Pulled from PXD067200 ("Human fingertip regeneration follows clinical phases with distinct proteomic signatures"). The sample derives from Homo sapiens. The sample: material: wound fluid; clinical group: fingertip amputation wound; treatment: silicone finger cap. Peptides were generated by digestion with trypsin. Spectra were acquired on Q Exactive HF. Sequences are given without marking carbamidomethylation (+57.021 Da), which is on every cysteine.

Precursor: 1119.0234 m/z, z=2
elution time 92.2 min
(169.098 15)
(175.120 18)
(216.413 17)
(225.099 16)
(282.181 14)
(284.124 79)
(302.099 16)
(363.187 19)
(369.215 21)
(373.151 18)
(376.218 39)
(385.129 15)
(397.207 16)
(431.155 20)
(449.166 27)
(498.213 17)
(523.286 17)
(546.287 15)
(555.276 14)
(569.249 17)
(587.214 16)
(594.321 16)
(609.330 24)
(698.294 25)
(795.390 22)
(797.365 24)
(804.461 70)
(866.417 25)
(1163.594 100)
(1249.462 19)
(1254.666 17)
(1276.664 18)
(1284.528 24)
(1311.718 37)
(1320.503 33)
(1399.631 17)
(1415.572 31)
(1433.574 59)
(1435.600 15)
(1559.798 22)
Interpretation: [+27.9949]-GDTFSCMVGHEALPLAFTQK
Assignment confidence: tentative
Competing matches: GDT[+27.9949]FSCMVGHEALPLAFTQK (doubtful)
The peaks do not settle the modification site.
Protein's organism: Homo sapiens
Assigned peaks for the first candidate: [(804.461, "y7"), (1433.574, "b13"), (376.218, "y3"), (1311.718, "y12"), (1320.503, "b12"), (1415.572, "b13-H2O"), (449.166, "b4"), (431.155, "b4-H2O"), (1249.462, "b11"), (1254.666, "y11"), (523.286, "y4"), (594.321, "y5"), (302.099, "b3"), (282.181, "internal-ALP")]